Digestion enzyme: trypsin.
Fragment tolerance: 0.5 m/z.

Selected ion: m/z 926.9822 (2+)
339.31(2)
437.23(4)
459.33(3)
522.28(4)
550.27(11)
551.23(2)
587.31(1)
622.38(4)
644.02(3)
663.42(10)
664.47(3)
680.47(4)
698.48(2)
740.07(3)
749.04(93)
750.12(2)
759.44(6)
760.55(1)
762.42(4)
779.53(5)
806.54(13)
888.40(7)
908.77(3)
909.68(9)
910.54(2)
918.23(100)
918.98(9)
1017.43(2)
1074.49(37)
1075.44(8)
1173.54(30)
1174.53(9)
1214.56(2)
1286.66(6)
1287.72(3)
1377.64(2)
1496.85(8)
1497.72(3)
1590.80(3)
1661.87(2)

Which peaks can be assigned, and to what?
* 918.23 = parent-H2O^2
* 749.04 = y13^2
* 1074.49 = y9
* 1173.54 = y10
* 806.54 = y14^2
* 550.27 = b5-NH3
* 663.42 = b6-NH3
* 1174.53 = y10+i
* 1075.44 = y9+i
* 1496.85 = y13
* 888.40 = y7
* 1286.66 = y11
* 759.44 = y6
* 779.53 = b7
* 622.38 = y5
* 762.42 = b7-NH3
* 437.23 = b4-NH3
* 680.47 = b6
* 1287.72 = y11+i
* 664.47 = b6-NH3+i
* 644.02 = y11^2
* 1590.80 = b14-NH3
* 1497.72 = y13+i
* 459.33 = y4
* 740.07 = y13-H2O^2
* 1017.43 = y8
* 339.31 = b3-H2O
* 1214.56 = b11-NH3
* 1377.64 = b12-NH3
* 551.23 = b5-NH3+i
* 1661.87 = b15-NH3
* 760.55 = y6+i

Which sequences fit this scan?
QLDPLIVGEEHYNVAR
Reliability: very strong, 99%

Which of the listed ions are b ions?
b6 and b7.

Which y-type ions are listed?
y4, y5, y6, y7, y8, y9, y10, y11, y13 and y14.

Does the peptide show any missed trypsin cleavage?
No, none.

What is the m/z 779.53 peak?
m/z 779.53 is due to b7, that is, the first 7 residues (QLDPLIV), charge 1+.